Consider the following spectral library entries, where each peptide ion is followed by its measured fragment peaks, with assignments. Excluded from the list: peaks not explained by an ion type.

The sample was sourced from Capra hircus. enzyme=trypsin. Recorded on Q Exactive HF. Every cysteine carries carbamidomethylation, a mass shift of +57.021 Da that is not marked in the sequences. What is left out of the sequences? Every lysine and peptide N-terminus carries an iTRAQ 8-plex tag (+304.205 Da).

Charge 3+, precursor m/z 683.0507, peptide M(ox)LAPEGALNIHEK
(110.071, 100) imm H
(199.108, 8) int. PE-CO
(200.140, 7) int. LN-CO
(227.102, 16) int. PE
(228.134, 10) int. LN
(239.114, 7) int. HE-CO
(267.109, 12) int. HE
(284.124, 34) int. PEG
(305.208, 18) tag ion
(355.161, 20) int. APEG
(359.211, 40) y3^2
(451.314, 53) y1
(452.244, 40) b1
(501.330, 20) b2-CH4SO
(537.342, 9) a2
(562.345, 16) y2-H2O
(565.333, 29) b2
(572.367, 54) b3-CH4SO
(580.357, 52) y2
(582.287, 10) int. PEGALN
(608.378, 8) a3
(636.365, 76) b3
(706.395, 13) y10^2
(717.416, 58) y3
(798.467, 6) b5-CH4SO
(830.501, 10) y4
(855.483, 13) b6-CH4SO
(862.459, 6) b5
(919.481, 21) b6
(926.522, 23) y5-H2O
(944.543, 14) y5
(962.524, 8) a7
(990.518, 35) b7
(1039.604, 7) y6-H2O
(1103.599, 7) b8
(1153.648, 16) b9-CH4SO
(1217.655, 11) b9
(1411.782, 7) y10
Confidence: firm

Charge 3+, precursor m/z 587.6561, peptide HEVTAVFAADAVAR
(102.055, 22) imm E
(110.071, 100) imm H
(158.093, 10) y1-NH3
(175.119, 32) y1
(201.124, 9) int. VT
(219.113, 6) int. FA
(221.638, 46) b1^2
(229.127, 9) y2-NH3
(258.110, 11) int. AAD
(272.161, 23) int. VTA
(286.159, 80) b2^2
(329.147, 8) int. AADA
(335.693, 32) b3^2
(377.212, 76) b4-H2O^2
(386.217, 24) b4^2
(412.728, 19) b5-H2O^2
(414.273, 12) a1
(416.262, 41) y4
(421.734, 22) b5^2
(442.269, 34) b1
(531.287, 10) y5
(571.310, 27) b2
(602.325, 19) y6
(670.379, 8) b3
(673.363, 36) y7
(753.417, 9) b4-H2O
(820.432, 40) y8
(842.463, 10) b5
(919.506, 9) y9
(990.538, 10) y10
(1091.588, 7) y11
Confidence: firm

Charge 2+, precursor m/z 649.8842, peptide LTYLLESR
(136.076, 59) imm Y
(158.094, 20) y1-NH3
(175.120, 39) y1
(262.150, 100) y2
(378.204, 17) int. TYL
(391.193, 20) y3
(418.292, 41) b1
(504.277, 24) y4
(780.423, 36) y6
(881.469, 51) y7
Confidence: firm